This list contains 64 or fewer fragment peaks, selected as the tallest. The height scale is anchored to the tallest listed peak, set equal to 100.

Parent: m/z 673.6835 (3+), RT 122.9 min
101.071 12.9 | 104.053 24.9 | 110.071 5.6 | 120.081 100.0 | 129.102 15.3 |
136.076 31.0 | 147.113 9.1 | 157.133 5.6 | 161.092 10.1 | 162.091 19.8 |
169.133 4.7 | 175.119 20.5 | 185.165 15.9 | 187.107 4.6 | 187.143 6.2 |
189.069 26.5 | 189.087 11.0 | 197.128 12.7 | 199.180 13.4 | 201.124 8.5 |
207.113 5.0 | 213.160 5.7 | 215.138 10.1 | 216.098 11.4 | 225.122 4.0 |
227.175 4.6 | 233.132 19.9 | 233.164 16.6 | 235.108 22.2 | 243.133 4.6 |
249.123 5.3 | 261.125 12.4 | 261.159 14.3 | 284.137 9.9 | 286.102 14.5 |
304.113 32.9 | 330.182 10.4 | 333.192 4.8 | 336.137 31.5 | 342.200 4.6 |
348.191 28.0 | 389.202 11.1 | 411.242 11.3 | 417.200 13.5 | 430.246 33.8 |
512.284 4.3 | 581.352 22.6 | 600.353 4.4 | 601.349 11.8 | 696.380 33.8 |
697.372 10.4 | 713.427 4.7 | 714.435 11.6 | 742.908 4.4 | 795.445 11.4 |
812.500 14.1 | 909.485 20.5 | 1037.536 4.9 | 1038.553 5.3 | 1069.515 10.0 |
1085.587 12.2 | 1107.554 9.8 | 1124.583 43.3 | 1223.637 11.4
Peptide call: MGFLSFLVSQNVDGLHVR (confident, 99%)
Modified residues: none; Molecular formula: C91H143N25O25S; Theoretical neutral mass: 2018.0408 Da; Source protein: NAD-dependent protein deacylase sirtuin-6 (Sirt6, P59941); Measured neutral mass: 2018.029 Da; Residues the ladder does not order: M1-G2, L4-L7, G14-L15, H16-V17
Peak labels: imm. F (120.081) | y10 (1124.583) | y6 (696.380) | b3 (336.137) | int. FLS (348.191) | b2 (189.069) | imm. M (104.053) | y5 (581.352) | y1 (175.119) | y8 (909.485) | imm. Q (101.071) | y7 (795.445) | y11 (1223.637) | y3 (411.242) | int. FLS-H2O (330.182) | y10-NH3 (1107.554) | imm. H (110.071) | y9 (1037.536)

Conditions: Material from Mus musculus was analysed. Experimental condition: strain: E14 embryonic stem cells; material: nuclear extract; genotype: endogenous N-terminal FLAG-HA-tagged Kat6b; treatment: FLAG affinity purification, bait KAT6B; extract: anti-FLAG pull-down eluate, in-gel trypsin digest. Protease used: trypsin. Instrument used: Orbitrap Fusion Lumos. Fragmentation used: HCD.